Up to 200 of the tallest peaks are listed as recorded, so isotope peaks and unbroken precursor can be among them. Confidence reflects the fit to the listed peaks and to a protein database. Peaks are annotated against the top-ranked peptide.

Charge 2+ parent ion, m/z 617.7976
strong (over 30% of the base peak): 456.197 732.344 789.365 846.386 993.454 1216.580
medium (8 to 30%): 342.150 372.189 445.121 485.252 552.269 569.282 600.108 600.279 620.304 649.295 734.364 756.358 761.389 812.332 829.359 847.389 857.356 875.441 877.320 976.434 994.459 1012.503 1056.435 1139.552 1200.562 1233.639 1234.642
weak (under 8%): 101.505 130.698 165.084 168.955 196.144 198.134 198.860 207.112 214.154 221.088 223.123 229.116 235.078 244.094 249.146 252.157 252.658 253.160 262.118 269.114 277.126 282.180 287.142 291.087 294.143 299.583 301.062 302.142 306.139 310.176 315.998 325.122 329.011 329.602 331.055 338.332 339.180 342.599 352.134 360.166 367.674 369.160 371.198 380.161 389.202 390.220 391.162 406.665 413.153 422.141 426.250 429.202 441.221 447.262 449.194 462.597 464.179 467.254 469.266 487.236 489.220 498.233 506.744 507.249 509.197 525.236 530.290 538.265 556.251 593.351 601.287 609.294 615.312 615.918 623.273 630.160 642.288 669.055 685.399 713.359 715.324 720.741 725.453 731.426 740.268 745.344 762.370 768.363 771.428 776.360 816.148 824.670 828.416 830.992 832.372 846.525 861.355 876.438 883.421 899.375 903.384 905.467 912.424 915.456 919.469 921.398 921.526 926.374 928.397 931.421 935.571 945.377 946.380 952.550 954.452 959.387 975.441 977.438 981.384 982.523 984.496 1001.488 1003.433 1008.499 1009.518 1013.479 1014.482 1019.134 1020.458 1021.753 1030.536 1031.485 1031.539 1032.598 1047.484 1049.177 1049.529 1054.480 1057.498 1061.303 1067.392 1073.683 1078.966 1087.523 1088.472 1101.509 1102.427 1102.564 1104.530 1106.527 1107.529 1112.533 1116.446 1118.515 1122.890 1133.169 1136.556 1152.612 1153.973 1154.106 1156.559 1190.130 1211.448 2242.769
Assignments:
a2 214.154
int(FN) 262.118
b3-NH3 372.189
y3 456.197
b4-H2O 485.252
b8-NH3++ 507.249
int(LFNY) 538.265
y4 569.282
precursor-NH3++ 609.294
b5-NH3 649.295
y5-NH3 715.324
y5 732.344
b6-H2O 761.389
y6-NH3 829.359
y6 846.386
y6 isotope 847.389
b7-H2O 875.441
b7-H2O isotope 876.438
y7-NH3 976.434
y7-NH3 isotope 977.438
y7 993.454
y7 isotope 994.459
b8-H2O 1012.503
b8-NH3 1013.479
b8-NH3 isotope 1014.482
Sequence: QLFNYLNHW - 0.99
Modifications: none; Formula: C60H79N15O14; Monoisotopic mass: 1233.5931 Da; Cleavages seen: 5 of 8; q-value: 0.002; Protein: Fructosamine-3-kinase (FN3K, Q9H479); Protein positions: 281-289; Measured neutral mass: 1233.581 Da; Order not shown by the fragments: Q1-L2, N7-W9

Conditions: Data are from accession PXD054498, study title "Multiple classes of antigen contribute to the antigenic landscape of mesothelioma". Origin (species): Homo sapiens. Experimental condition: material: pleural effusion cells; clinical group: epithelioid malignant pleural mesothelioma; extract: HLA class I peptides (W6/32 immunoprecipitation). The analysis was done without digesting the sample with a protease. The spectra were recorded on Bruker Daltonics timsTOF series.